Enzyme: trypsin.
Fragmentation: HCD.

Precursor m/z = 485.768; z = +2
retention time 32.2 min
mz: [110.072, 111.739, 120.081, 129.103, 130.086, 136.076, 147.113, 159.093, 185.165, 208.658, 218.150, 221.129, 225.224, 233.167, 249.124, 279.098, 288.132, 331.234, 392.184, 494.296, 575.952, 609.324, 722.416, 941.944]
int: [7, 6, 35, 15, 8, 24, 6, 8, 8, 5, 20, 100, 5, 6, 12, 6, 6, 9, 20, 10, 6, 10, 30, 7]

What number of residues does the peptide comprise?
The peptide is 8 residues long.

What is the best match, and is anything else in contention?
TFLDYIAK, 99%

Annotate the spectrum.
147.113 y1 | 218.150 y2 | 331.234 y3 | 494.296 y4 | 609.324 y5 | 722.416 y6 | 249.124 b2 | 129.103 y1-H2O | 130.086 y1-NH3 | 221.129 a2 | 279.098 int(DY) | 392.184 int(LDY) | 120.081 F immonium | 136.076 Y immonium

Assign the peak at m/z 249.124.
That's b2 at m/z 249.124, in other words the first 2 residues (TF), charge 1+.

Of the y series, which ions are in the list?
y1, y2, y3, y4, y5 and y6.